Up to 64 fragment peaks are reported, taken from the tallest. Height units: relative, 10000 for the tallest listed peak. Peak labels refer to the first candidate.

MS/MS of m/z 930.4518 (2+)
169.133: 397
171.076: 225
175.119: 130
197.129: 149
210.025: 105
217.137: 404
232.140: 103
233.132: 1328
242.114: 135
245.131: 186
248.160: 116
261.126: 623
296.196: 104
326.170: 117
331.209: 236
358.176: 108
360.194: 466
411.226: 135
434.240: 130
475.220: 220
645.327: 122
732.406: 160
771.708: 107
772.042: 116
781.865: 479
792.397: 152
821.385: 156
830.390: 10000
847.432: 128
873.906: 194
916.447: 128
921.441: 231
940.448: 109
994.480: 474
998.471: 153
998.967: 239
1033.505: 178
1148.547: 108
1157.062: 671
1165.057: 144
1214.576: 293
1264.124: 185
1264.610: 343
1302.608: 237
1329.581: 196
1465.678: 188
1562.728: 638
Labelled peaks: 175.119 y1+ +R, 232.140 y2+ +G, 331.209 y3+ +V, 645.327 y6+ +AQD, 792.397 y7+ +F, 921.441 y8+ +E, 1302.608 y12+, 1465.678 y13+ +Y, 1562.728 y14+ +P, 781.865 y14++, 830.390 y15++ +P, 873.906 y16++ +S, 821.385 y15-H2O++, 358.176 internal-PPY
Assignment: LSPPYS[-18.0106]SPQEFAQDVGR (tentative, 45%); alternatively LSPPYSS[-18.0106]PQEFAQDVGR (tentative, 40%)
Protein: Transcription intermediary factor 1-beta (TRIM28, Q13263)
Protein positions: 751-767

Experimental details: Organism of origin: Homo sapiens. Recorded for this sample: strain: HEK293T; material: cells; genotype: FLAG-KAP1 overexpression. Peptides were produced with trypsin as the protease. Fragmentation by HCD; spectra measured on Q Exactive.